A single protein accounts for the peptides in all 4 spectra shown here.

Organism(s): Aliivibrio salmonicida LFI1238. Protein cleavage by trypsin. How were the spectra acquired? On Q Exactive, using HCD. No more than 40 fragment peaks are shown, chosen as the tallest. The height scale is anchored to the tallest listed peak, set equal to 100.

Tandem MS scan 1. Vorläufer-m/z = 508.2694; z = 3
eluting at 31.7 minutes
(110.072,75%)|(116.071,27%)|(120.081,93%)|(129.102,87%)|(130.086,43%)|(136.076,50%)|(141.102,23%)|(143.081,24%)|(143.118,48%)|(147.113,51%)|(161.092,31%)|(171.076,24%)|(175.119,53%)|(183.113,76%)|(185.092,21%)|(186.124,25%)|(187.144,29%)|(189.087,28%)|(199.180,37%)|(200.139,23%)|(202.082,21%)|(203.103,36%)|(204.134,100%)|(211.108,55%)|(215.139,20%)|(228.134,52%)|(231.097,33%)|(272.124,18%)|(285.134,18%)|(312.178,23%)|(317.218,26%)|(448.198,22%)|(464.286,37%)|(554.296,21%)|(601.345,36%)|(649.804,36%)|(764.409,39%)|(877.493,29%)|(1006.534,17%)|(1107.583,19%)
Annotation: 147.113 [y1 +K], 204.134 [y2 +G], 317.218 [y3 +I], 464.286 [y4 +F], 601.345 [y5 +H], 764.409 [y6 +Y], 877.493 [y7 +L], 1006.534 [y8 +E], 1107.583 [y9 +T], 554.296 [y9++], 228.134 [b2 +LN], 129.102 [y1-H2O], 130.086 [y1-NH3], 186.124 [y2-H2O], 211.108 [b2-NH3], 200.139 [a2], 161.092 [internal ST-CO], 171.076 [internal ST-H2O], 185.092 [internal TT-H2O], 189.087 [internal ST], 202.082 [internal NS], 203.103 [internal TT], 231.097 [internal TE], 285.134 [internal HF], 448.198 [internal YHF], 110.072 [H immonium], 120.081 [F immonium], 136.076 [Y immonium]
Ranking: {"LNSTTELYHFIGK": "confident"}

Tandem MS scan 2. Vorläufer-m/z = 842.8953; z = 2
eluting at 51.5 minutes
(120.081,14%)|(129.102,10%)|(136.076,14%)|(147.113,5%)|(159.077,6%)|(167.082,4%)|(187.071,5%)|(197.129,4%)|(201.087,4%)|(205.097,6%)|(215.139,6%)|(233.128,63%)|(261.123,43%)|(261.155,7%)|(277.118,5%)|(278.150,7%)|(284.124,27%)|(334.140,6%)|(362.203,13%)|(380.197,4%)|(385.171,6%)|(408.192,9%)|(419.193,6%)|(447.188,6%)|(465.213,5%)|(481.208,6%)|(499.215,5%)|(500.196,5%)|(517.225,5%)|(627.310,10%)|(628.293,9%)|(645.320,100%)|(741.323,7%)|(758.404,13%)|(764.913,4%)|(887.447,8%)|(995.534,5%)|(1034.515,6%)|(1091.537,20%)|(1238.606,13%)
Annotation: 147.113 [y1 +K], 261.155 [y2 +N], 362.203 [y3 +T], 645.320 [y6 +PGE], 758.404 [y7 +I], 887.447 [y8 +E], 1034.515 [y9 +F], 1091.537 [y10 +G], 1238.606 [y11 +F], 187.071 [b2 +DA], 284.124 [b3 +P], 447.188 [b4 +Y], 129.102 [y1-H2O], 627.310 [y6-H2O], 628.293 [y6-NH3], 159.077 [a2], 419.193 [a4], 205.097 [internal FG], 233.128 [internal PY-CO], 261.123 [internal PY], 277.118 [internal FE], 334.140 [internal GFE], 385.171 [internal PGET], 408.192 [internal PYF], 465.213 [internal PYFG], 481.208 [internal FGFE], 499.215 [internal PGETN], 741.323 [internal PYFGFE], 120.081 [F immonium], 136.076 [Y immonium]
Ranking: {"DAPYFGFEIPGETNK": "confident"}

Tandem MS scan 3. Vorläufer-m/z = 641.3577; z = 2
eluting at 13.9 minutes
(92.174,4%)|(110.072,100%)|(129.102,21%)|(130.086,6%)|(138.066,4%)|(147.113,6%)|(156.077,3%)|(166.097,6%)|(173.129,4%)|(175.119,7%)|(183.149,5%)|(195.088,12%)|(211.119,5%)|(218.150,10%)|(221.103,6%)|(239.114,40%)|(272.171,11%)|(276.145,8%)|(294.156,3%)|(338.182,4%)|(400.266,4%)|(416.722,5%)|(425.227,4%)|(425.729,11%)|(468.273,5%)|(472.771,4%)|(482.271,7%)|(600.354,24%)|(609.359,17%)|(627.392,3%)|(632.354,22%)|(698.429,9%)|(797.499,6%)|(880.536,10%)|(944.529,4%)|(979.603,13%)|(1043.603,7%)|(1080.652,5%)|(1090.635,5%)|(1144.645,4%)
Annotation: 175.119 [y1 +R], 272.171 [y2 +P], 400.266 [y3 +K], 627.392 [y5 +NL], 698.429 [y6 +A], 797.499 [y7 +V], 944.529 [y8 +M[Oxidation]], 472.771 [y8++], 1043.603 [y9 +V], 1144.645 [y10 +T], 239.114 [b2 +HT], 338.182 [b3 +V], 880.536 [y8-CH4SO], 979.603 [y9-CH4SO], 1080.652 [y10-CH4SO], 221.103 [b2-H2O], 211.119 [a2], 609.359 [parent-CH4SO++], 632.354 [parent-H2O++], 110.072 [H immonium]
Ranking: {"HTVM[Oxidation]VANLKPR": "confident"}

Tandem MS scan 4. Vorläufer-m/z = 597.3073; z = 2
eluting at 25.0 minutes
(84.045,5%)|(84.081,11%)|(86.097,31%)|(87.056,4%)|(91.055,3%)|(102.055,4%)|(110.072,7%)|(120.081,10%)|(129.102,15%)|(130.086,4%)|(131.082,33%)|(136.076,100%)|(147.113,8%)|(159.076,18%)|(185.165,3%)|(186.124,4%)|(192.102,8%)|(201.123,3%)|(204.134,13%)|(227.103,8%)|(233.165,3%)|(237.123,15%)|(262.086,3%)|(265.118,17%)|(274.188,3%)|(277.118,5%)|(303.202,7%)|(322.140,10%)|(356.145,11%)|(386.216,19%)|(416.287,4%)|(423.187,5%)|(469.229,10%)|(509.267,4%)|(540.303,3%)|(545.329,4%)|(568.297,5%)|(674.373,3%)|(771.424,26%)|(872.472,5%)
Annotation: 147.113 [y1 +K], 204.134 [y2 +G], 303.202 [y3 +V], 416.287 [y4 +L], 545.329 [y5 +E], 674.373 [y6 +E], 771.424 [y7 +P], 386.216 [y7++], 872.472 [y8 +T], 159.076 [b2 +SA], 322.140 [b3 +Y], 423.187 [b4 +T], 129.102 [y1-H2O], 130.086 [y1-NH3], 186.124 [y2-H2O], 509.267 [y9-H2O++], 131.082 [a2], 227.103 [internal PE], 237.123 [internal YT-CO], 265.118 [internal YT], 356.145 [internal PEE], 469.229 [internal PEEL], 568.297 [internal PEELV], 84.045 [E-H2O immonium], 84.081 [K-NH3 immonium], 86.097 [L/I immonium], 102.055 [E immonium], 136.076 [Y immonium]
Ranking: {"SAYTPEELVGK": "confident"}

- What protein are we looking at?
  Methionine--tRNA ligase (metG, B6EIY5).

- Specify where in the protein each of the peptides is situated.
  DAPYFGFEIPGETNK (235-249), LNSTTELYHFIGK (283-295), SAYTPEELVGK (628-638), HTVMVANLKPR (639-649).

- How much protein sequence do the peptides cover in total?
  50 of 686 amino acid residues (7%).